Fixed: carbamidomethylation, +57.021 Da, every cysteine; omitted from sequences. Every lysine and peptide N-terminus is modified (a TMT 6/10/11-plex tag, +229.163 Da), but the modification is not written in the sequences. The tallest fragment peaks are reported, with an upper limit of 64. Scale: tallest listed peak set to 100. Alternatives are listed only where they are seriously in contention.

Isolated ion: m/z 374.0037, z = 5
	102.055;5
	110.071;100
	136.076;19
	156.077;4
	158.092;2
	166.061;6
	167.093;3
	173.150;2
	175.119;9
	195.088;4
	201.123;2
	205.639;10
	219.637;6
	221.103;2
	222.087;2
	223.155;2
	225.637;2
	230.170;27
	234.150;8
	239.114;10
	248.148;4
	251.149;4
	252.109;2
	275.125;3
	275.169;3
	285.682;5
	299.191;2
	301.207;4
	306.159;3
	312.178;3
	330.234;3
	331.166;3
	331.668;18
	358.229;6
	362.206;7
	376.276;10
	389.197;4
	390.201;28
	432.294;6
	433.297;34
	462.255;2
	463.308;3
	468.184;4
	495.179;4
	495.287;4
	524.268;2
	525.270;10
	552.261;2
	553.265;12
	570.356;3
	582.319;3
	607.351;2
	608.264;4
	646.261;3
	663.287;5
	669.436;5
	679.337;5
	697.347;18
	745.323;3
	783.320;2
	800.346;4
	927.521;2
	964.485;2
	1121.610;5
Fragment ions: 102.055 E immonium, 110.071 H immonium, 230.170 cleaved tag, 248.148 b2 2+, 330.234 a1, 358.229 b1, 376.276 y1, 495.287 b2, 582.319 b3, 669.436 y3, 679.337 b4-H2O, 697.347 b4, 927.521 y5
Possible sequences:
1. QHSDLEEEHRK - 99%
Modified residues: only the fixed ones
Formula: C73[13C]8H130N22[15N]2O26
Theoretical neutral mass: 1864.9797 Da
Share of listed intensity explained: 40%
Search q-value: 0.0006
Protein: Golgi integral membrane protein 4 (GOLIM4, O00461)
Species: Homo sapiens
Observed mass: 1864.982 Da
Stretches of unproven order: L5-E6, H9-R10

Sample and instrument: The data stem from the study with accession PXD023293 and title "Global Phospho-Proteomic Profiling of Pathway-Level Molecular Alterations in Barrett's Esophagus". In terms of species, the sample is from Homo sapiens. Experimental condition: material: esophageal biopsy; multiplexed: Barrett's esophagus, paired adjacent normal and non-Barrett's control biopsies. enzyme=trypsin. Measured on Q Exactive HF-X. Multiply charged fragments may be listed at their singly charged m/z, since the data were charge-deconvoluted.